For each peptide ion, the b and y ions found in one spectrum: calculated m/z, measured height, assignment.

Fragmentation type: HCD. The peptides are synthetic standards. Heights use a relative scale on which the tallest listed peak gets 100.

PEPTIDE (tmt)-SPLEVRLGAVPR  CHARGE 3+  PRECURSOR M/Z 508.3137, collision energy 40
175.1190, 39 [y1]
272.1717, 24 [y2]
317.2022, 45 [b1]
371.2401, 6 [y3]
384.7456, 4 [y7++]
414.2550, 3 [b2]
434.2798, 99 [y8++]
442.2773, 13 [y4]
456.2792, 13 [b6++]
498.8011, 3 [y9++]
499.2987, 50 [y5]
527.3391, 40 [b3]
541.3320, 7 [b8++]
555.3431, 4 [y10++]
576.8505, 36 [b9++]
603.8695, 27 [y11++]
612.3828, 100 [y6]
626.3848, 16 [b10++]
656.3817, 74 [b4]
674.9111, 7 [b11++]
755.4501, 8 [b5]
996.5949, 2 [y9]
1152.6938, 3 [b9]

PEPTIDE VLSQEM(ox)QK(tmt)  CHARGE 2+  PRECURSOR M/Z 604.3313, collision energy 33
213.1598, 60 [b2]
300.1918, 14 [b3]
376.2757, 93 [y1]
390.7098, 24 [y4++]
428.2504, 7 [b4]
454.7391, 24 [y5++]
498.2551, 88 [y6++]
504.3343, 98 [y2]
554.7971, 20 [y7++]
557.2930, 10 [b5]
651.3697, 90 [y3]
780.4123, 100 [y4]
908.4709, 14 [y5]
995.5029, 56 [y6]

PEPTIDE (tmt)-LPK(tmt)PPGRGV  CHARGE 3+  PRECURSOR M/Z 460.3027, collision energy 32
118.0863, 1 [y1]
175.1077, 4 [y2]
291.6715, 2 [y6++]
343.2543, 31 [b1]
399.2861, 44 [b3++]
447.8125, 4 [b4++]
470.3005, 3 [y7++]
485.2831, 2 [y5]
518.8269, 100 [y8++]
524.8496, 8 [b6++]
582.3358, 15 [y6]
1036.6465, 1 [y8]

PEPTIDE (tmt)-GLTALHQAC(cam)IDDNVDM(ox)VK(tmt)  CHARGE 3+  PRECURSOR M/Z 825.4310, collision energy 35
287.1917, 4 [b1]
376.2757, 38 [y1]
400.2757, 8 [b2]
411.7554, 26 [b6++]
475.3441, 14 [y2]
475.7847, 41 [b7++]
501.3234, 23 [b3]
511.3032, 22 [b8++]
572.3605, 72 [b4]
591.3185, 8 [b9++]
622.3796, 6 [y3]
685.4446, 100 [b5]
705.3741, 2 [b11++]
737.4065, 8 [y4]
762.8875, 3 [b12++]
819.9090, 2 [b13++]
822.5035, 22 [b6]
836.4749, 2 [y5]
950.5621, 7 [b7]
1021.5992, 3 [b8]
1065.5448, 2 [y7]
1180.5718, 2 [y8]

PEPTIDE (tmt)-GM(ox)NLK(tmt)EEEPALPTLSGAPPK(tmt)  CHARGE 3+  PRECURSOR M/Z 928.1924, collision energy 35
285.6943, 8 [y3++]
287.1917, 1 [b1]
376.2757, 37 [y1]
473.3285, 21 [y2]
509.8096, 1 [b5++]
548.8318, 2 [y9++]
570.3813, 100 [y3]
574.3309, 3 [b6++]
638.8522, 6 [b7++]
641.4184, 8 [y4]
698.4398, 12 [y5]
703.3735, 16 [b8++]
751.8999, 7 [b9++]
785.4719, 20 [y6]
787.4185, 29 [b10++]
843.9604, 22 [b11++]
892.4869, 2 [b12++]
898.5559, 6 [y7]
943.0107, 3 [b13++]
999.6036, 4 [y8]
1071.5795, 1 [b16++]
1096.6564, 24 [y9]
1107.0980, 2 [b17++]
1209.7405, 2 [y10]
1276.6971, 1 [b7]
1377.8303, 2 [y12]
1405.7397, 3 [b8]
1573.8296, 2 [b10]
1686.9137, 2 [b11]

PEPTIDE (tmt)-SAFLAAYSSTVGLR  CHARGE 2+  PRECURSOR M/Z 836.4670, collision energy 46
175.1190, 76 [y1]
288.2030, 8 [y2]
317.2022, 82 [b1]
345.2245, 12 [y3]
388.2393, 89 [b2]
444.2929, 12 [y4]
535.3077, 100 [b3]
545.3406, 6 [y5]
632.3726, 6 [y6]
648.3918, 77 [b4]
719.4290, 80 [b5]
790.4661, 53 [b6]
882.4680, 4 [y8]
953.5051, 11 [y9]
1024.5422, 7 [y10]
1040.5614, 3 [b8]
1137.6262, 4 [y11]
1284.6947, 2 [y12]
1355.7318, 2 [y13]